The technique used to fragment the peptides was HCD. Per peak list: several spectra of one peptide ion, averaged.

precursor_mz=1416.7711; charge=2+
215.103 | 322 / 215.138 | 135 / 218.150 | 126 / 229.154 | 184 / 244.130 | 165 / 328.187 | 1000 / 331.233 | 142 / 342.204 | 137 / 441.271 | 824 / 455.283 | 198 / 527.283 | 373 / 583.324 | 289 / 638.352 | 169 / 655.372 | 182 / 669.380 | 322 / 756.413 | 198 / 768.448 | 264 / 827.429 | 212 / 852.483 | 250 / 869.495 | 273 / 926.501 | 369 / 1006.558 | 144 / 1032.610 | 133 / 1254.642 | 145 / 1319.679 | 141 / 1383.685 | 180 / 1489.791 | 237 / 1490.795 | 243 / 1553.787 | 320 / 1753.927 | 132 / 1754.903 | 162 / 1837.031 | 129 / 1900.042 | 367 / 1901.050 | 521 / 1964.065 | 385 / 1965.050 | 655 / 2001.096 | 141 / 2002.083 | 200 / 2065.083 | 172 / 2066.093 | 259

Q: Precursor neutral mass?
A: A neutral mass of 2831.528 Da follows from (m/z − 1.00728) × 2.

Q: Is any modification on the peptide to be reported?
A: Yes, specifically oxidation on M17 and oxidation on M21.

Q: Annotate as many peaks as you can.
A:
* 218.150 = y2
* 331.233 = y3
* 1006.558 = y10
* 1254.642 = y12
* 1383.685 = y13
* 1553.787 = y15
* 1964.065 = y19
* 2065.083 = y20
* 215.103 = b2
* 328.187 = b3
* 441.271 = b4
* 669.380 = b6
* 768.448 = b7
* 869.495 = b8
* 1319.679 = y13-CH4SO
* 1489.791 = y15-CH4SO
* 1900.042 = y19-CH4SO
* 2001.096 = y20-CH4SO
* 215.138 = internal-TL
* 342.204 = internal-LLD
* 455.283 = internal-LLLD
* 1490.795 = y15-CH4SO isotope
* 1901.050 = y19-CH4SO isotope
* 1965.050 = y19 isotope
* 2002.083 = y20-CH4SO isotope
* 2066.093 = y20 isotope

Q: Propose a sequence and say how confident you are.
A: DVLLLDVTPLSLGIETM(+15.99)GGVM(+15.99)TTLIAK (prob. 99%)

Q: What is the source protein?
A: Chaperone protein DnaK (dnaK, P0A6Y8), residues 388 to 414.